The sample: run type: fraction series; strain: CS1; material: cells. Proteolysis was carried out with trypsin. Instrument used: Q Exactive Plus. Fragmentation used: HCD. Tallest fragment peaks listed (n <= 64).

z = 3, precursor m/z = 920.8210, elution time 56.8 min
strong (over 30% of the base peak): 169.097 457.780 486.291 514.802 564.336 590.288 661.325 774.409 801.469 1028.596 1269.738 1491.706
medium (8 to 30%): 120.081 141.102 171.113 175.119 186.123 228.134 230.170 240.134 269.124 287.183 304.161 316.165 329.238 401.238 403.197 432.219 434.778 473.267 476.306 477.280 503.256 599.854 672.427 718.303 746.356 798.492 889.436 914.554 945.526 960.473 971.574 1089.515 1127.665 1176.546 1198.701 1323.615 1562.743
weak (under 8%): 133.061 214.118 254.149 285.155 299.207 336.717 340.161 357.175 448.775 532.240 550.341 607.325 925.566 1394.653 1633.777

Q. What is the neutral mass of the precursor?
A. Evaluating 3 × (m/z − 1.00728) gives 2759.441 Da.

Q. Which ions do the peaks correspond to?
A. 175.119 -> y1, 304.161 -> y2, 432.219 -> y3, 503.256 -> y4, 590.288 -> y5, 661.325 -> y6, 774.409 -> y7, 889.436 -> y8, 960.473 -> y9, 1089.515 -> y10, 1176.546 -> y11, 1323.615 -> y12, 1394.653 -> y13, 1491.706 -> y14, 746.356 -> y14++, 1562.743 -> y15, 1633.777 -> y16, 329.238 -> b1, 476.306 -> b2, 672.427 -> b4, 801.469 -> b5, 914.554 -> b6, 971.574 -> b7, 1028.596 -> b8, 1127.665 -> b9, 1198.701 -> b10, 1269.738 -> b11, 141.102 -> int. AP-CO, 169.097 -> int. AP, 171.113 -> int. LG, 214.118 -> int. GGV, 228.134 -> int. LGG, 240.134 -> int. AAP, 285.155 -> int. GGVA, 316.165 -> int. PAF, 357.175 -> int. ELGG, 403.197 -> int. PAFS, 532.240 -> int. PAFSE, 120.081 -> imm(F), 230.170 -> cleaved tag

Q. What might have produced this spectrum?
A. [+229.1629]-VFPVELGGVAAPAFSEADLASAQER [99%]